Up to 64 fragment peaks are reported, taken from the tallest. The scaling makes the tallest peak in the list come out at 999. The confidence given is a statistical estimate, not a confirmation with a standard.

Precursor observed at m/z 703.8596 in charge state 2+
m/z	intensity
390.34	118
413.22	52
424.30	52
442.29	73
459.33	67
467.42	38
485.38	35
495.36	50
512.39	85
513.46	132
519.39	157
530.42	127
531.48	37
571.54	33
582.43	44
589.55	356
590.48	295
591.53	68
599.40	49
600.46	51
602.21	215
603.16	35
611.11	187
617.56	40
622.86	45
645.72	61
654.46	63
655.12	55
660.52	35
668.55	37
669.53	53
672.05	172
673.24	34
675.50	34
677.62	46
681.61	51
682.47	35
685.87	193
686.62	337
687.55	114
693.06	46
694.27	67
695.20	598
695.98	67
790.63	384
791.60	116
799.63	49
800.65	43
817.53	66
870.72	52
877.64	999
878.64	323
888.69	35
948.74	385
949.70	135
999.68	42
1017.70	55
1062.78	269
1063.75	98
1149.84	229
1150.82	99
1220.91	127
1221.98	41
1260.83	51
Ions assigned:
y4 390.34
y5 +E 519.39
y8 +SLA 790.63
y9 +S 877.64
y10 +A 948.74
y11 +N 1062.78
y12 +S 1149.84
y13 +A 1220.91
y13(2+) 611.11
y14(2+) +S 654.46
b5 459.33
b6 +A 530.42
b7 +S 617.56
b9 +SL 817.53
b10 +A 888.69
b11 +E 1017.70
b14 +TAA 1260.83
y13-H2O(2+) 602.21
b5-NH3 442.29
b6-H2O 512.39
b6-NH3 513.46
b7-H2O 599.40
b7-NH3 600.46
b9-H2O 799.63
b10-H2O 870.72
b11-H2O 999.68
b8-H2O or y7-NH3 686.62
precursor-H2O(2+) 695.20
b6 isotope 531.48
y8 isotope 791.60
y9 isotope 878.64
y10 isotope 949.70
y11 isotope 1063.75
y12 isotope 1150.82
y13 isotope 1221.98
Call: VSASNASSLAETAAK (prob. 0.99)
Formula: C57H99N17O24
Precursor error: -0.2 ppm
Residues the ladder does not order: S8-L9, T12-A14

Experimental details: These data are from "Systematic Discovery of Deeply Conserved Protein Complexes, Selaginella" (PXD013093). Source organism: Selaginella moellendorffii. Sample details: run type: fraction series; material: green tissue; extract: native protein extract, size exclusion chromatography; fraction: SEC fraction 20. Proteolytic enzyme: trypsin. Data were collected on Orbitrap Fusion Lumos. Fragment tolerance: 0.5 m/z.